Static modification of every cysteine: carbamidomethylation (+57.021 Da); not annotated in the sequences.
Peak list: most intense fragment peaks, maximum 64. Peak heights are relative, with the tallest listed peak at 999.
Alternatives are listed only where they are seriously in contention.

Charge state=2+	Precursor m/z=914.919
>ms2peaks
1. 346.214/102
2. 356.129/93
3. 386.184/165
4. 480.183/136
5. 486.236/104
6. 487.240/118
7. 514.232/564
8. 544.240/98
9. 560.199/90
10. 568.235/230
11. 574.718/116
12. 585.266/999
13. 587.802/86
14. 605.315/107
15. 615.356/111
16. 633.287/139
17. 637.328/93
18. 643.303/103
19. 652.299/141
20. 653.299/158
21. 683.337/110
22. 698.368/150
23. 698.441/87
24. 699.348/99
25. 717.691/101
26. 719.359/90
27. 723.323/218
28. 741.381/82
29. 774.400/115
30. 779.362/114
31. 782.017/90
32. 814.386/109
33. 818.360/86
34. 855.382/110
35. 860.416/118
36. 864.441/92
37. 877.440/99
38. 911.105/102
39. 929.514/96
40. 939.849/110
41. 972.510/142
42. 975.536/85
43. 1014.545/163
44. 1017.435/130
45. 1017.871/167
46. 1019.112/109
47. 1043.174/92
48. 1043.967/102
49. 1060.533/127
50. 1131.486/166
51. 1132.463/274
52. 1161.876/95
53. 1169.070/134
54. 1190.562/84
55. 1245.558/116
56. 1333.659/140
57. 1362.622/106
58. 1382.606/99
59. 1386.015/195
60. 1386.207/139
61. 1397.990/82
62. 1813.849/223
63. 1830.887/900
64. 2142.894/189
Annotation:
mz,ion
652.299,y6
723.323,y7
1017.435,y9
1131.486,y10
514.232,b4
585.266,b5
568.235,b5-NH3
486.236,a4
First choice: [Delta:H(2)C(2)]-LNMEAINYMAADGDFK
Match probability: 0.40
Not ruled out: none found

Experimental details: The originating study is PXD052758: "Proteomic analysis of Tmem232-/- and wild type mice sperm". Source organism: Mus musculus. Conditions of this sample: material: sperm from caudal epididymis; time: 8 weeks old; multiplexed genotypes: Tmem232 knockout and wild type. The protease used was trypsin. Spectra from timsTOF Pro. Where isotope peaks gave a fragment's charge, it was converted to its singly charged m/z.